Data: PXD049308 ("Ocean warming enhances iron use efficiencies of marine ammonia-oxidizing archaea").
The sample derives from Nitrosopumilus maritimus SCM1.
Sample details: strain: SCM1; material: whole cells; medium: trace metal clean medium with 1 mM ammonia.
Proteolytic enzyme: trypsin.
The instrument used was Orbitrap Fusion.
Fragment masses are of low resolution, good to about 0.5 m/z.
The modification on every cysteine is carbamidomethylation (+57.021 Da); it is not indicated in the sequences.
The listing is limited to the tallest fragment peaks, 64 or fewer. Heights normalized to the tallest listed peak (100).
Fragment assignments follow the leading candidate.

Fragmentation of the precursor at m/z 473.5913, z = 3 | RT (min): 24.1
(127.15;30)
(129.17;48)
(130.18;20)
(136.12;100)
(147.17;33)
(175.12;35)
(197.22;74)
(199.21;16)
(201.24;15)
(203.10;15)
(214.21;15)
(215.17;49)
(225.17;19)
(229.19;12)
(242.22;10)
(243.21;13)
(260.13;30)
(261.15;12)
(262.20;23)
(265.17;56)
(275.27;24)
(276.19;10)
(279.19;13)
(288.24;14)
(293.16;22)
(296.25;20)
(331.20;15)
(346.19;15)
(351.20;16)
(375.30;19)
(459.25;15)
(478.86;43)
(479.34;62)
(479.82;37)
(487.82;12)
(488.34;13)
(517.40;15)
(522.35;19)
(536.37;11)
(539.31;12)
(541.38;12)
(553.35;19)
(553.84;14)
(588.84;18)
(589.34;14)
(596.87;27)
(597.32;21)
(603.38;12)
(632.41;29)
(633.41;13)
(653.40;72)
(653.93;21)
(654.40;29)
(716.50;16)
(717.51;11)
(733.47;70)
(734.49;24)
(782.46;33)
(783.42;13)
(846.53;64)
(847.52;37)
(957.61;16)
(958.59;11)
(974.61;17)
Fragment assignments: y1-H2O+ at 129.17, y1+ at 147.17, a2+ at 215.17, b2-H2O+ at 225.17, b2+ at 243.21, y2+ at 275.27, b3-H2O+ at 296.25, y8++ at 487.82, y4+ at 517.40, y9++ at 553.35, y10++ at 588.84, y5+ at 632.41, y5+ iso1 at 633.41, y6+ at 733.47, y6+ iso1 at 734.49, y7+ at 846.53, y7+ iso1 at 847.52, y8-NH3+ at 957.61, y8-NH3+ iso1 at 958.59, y8+ at 974.61
Sequences that fit:
1. ELAMQITDEIKK [near certain, 99%]
PTMs: none | Chemical formula: C61H107N15O21S | Theoretical neutral mass: 1417.7487 Da | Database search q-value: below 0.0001 | Species: Nitrosopumilus maritimus | Precursor neutral mass: 1417.752 Da | Order not shown by the fragments: E1-L2, E9-I10